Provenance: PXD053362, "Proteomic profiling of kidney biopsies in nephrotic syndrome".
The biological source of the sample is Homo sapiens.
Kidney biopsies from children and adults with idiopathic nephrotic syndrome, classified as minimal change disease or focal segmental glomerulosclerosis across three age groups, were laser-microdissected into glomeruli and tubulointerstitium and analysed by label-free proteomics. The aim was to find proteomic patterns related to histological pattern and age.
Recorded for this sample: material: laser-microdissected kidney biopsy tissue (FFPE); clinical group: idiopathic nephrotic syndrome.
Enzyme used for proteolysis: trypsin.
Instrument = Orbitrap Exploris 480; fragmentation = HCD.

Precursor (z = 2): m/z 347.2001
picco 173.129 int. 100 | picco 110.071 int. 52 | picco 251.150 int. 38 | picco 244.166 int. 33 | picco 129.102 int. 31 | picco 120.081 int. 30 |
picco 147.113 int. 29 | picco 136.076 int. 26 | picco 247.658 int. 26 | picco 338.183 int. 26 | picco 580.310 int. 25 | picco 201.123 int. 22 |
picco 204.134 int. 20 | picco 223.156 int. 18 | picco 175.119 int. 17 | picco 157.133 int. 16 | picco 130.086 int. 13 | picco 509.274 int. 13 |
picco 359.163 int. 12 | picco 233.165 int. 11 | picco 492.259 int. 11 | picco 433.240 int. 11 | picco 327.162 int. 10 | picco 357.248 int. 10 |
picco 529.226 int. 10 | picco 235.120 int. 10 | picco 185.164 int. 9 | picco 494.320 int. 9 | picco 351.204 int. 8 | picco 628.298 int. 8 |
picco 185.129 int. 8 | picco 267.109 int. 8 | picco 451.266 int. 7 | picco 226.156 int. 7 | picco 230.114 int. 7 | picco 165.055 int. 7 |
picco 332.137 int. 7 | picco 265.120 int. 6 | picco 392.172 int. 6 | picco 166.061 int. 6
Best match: LAASFGK, firm, 98%
Mods: none
Formula: C32H52N8O9
Bonds covered: 5 of 6
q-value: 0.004
Organism: Homo sapiens
Measured neutral mass: 692.386 Da
Termini: one end was not made by the enzyme
Order not shown by the fragments: A3-S4
What each peak is: 120.081 Imm-F; 129.102 y1-18; 130.086 y1-17; 147.113 y1; 157.133 a2; 185.129 b2; 204.134 y2; 230.114 AAS internal; 351.204 y3; 509.274 y5; 580.310 y6